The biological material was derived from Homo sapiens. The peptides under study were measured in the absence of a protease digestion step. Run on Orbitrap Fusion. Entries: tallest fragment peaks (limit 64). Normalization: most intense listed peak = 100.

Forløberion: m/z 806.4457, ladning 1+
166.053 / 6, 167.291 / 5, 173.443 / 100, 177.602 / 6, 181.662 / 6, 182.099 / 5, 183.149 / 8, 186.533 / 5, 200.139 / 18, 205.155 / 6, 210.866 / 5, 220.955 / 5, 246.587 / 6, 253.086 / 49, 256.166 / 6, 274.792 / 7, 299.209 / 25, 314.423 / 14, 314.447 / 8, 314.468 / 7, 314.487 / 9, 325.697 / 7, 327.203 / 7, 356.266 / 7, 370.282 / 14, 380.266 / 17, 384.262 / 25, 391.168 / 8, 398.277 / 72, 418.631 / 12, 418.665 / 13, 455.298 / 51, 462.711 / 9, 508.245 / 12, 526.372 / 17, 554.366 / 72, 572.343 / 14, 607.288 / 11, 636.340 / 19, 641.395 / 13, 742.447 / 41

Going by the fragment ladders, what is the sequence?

At charge 1+, a precursor m/z of 806.4457 gives a neutral mass of 805.438 Da.

y series, read from the C-terminus, beginning at water plus a proton (19.018):
y1 166.053: +147.035 = M(+15.99)
y2 253.086: +87.033 = S
y? 508.245: +255.159 = perhaps R + V (order unknown)
y? 636.340: +128.095 = K
From the final y ion to the whole peptide (MH+): 170.11 = perhaps A + V, or G + L/I (order unknown)

b series (read from the N-terminus; start 1.007, a proton):
b? 299.209: +298.202 = a gap of unknown composition
b? 398.277: +99.068 = V
b? 455.298: +57.021 = G
b? 554.366: +99.068 = V
b? 641.395: +87.029 = S
End of the b ladder to MH+ - H2O: 147.04 = M(+15.99)

From these steps alone: <170.11>KVGVSM[Oxidation].

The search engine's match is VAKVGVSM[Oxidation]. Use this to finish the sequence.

170.11: VA, 170.106 by calculation
Calculated mass 805.437 Da; observed 805.438 Da.

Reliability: confident
Fragment annotation: 166.053 [y1], 200.139 [int(AK)], 253.086 [y2], 256.166 [int(VGV)], 299.209 [b3], 370.282 [a4], 380.266 [b4-H2O], 384.262 [int(KVGV)], 391.168 [y4-H2O], 398.277 [b4], 455.298 [b5], 508.245 [y5], 526.372 [a6], 554.366 [b6], 572.343 [y6-CH4SO], 636.340 [y6], 641.395 [b7], 742.447 [p-CH4SO]